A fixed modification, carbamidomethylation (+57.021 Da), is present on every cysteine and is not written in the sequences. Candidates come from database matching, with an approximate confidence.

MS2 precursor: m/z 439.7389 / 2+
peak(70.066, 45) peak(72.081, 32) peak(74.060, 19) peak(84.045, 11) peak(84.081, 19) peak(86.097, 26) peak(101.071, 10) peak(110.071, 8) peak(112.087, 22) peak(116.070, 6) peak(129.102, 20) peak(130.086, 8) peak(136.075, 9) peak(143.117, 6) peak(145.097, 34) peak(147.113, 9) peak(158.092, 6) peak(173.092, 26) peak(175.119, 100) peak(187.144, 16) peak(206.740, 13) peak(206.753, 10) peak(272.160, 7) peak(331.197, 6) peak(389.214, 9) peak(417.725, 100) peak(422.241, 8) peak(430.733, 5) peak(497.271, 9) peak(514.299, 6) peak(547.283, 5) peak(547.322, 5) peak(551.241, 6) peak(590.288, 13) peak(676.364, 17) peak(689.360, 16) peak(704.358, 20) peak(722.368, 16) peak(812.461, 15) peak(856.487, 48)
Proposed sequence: TAVAPIER with a sodium ion in place of a proton (+21.982 Da); the site is not settled 0.90
Observed mass: 877.463 Da
Peak identities: 175.119 (y1), 389.214 (y7++), 173.092 (b2), 272.160 (b3), 704.358 (b7), 158.092 (y1-NH3), 590.288 (y5-NH3), 689.360 (y6-NH3), 422.241 (b5-H2O), 74.060 (a1), 145.097 (a2), 676.364 (a7), 430.733 (precursor-H2O++), 70.066 (imm. P), 72.081 (imm. V), 86.097 (imm. L/I), 112.087 (imm. R-NH3)

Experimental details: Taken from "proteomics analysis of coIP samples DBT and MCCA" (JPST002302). Organism: Mus musculus. Experimental condition: genotype: wild type; treatment: IgG control pull-down. Protease used: trypsin. Instrument = Q Exactive; fragmentation = HCD.